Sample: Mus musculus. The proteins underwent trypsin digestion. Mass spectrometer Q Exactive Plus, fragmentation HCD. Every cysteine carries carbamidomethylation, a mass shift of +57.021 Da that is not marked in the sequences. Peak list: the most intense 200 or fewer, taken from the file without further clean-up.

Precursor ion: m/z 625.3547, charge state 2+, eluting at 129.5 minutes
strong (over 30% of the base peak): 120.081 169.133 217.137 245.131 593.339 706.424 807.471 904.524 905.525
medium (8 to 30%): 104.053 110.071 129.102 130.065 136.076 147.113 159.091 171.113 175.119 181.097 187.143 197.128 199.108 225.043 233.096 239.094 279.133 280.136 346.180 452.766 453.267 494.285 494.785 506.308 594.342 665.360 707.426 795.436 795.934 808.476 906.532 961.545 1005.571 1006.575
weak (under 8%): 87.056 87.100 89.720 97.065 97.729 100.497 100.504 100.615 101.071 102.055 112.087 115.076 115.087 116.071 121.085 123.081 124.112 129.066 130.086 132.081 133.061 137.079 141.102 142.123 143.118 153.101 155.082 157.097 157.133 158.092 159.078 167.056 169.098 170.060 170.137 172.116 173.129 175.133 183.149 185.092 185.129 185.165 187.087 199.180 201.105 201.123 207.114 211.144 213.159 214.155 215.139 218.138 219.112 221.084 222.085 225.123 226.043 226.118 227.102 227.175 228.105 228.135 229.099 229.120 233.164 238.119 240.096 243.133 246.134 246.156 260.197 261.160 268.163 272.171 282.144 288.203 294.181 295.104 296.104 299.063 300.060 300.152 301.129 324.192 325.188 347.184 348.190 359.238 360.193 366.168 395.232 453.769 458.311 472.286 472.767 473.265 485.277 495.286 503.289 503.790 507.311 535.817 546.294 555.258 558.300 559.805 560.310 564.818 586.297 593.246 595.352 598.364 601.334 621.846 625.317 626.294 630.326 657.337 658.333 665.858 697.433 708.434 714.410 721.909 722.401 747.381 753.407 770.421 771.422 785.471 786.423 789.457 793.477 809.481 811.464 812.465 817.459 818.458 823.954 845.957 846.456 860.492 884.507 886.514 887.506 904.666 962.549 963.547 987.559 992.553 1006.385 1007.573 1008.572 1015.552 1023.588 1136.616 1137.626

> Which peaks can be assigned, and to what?
904.524: y8
217.137: a2
905.525: y8 isotope
593.339: y5
245.131: b2
120.081: imm(F)
807.471: y7
706.424: y6
1005.571: y9
175.119: y1
452.766: y8++
1006.575: y9 isotope
199.108: internal-TP
808.476: y7 isotope
171.113: internal-TP-CO
594.342: y5 isotope
453.267: y8++ isotope
906.532: y8 2nd isotope
494.285: y9-H2O++
346.180: b3
506.308: y4
707.426: y6 isotope
181.097: internal-TP-H2O
494.785: y9-H2O++ isotope
187.143: internal-TL-CO
197.128: internal-TL-H2O
104.053: imm(M)
233.096: internal-MT
215.139: internal-TL
359.238: y3
503.289: y9++
201.123: internal-LS
233.164: internal-FL-CO
246.134: b2 isotope
218.138: a2 isotope
246.156: y2
1007.573: y9 2nd isotope
886.514: y8-H2O
157.133: internal-LA-CO
395.232: y7-H2O++
173.129: internal-LS-CO
503.790: y9++ isotope
559.805: y10-H2O++
261.160: internal-FL
1136.616: y10
507.311: y4 isotope
453.769: y8++ 2nd isotope
789.457: y7-H2O
560.310: y10-H2O++ isotope
121.085: imm(F) isotope
1137.626: y10 isotope
495.286: y9-H2O++ 2nd isotope
887.506: y8-NH3
158.092: y1-NH3
809.481: y7 2nd isotope
185.129: internal-LA
1008.572: y9 3rd isotope
112.087: imm(R-NH3)
348.190: internal-LSF
987.559: y9-H2O
546.294: internal-PTLSF
172.116: internal-TP-CO isotope
708.434: y6 2nd isotope
347.184: b3 isotope

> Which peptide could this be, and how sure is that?
LMTPTLSFLAR
Est. probability: 99%

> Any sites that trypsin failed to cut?
No.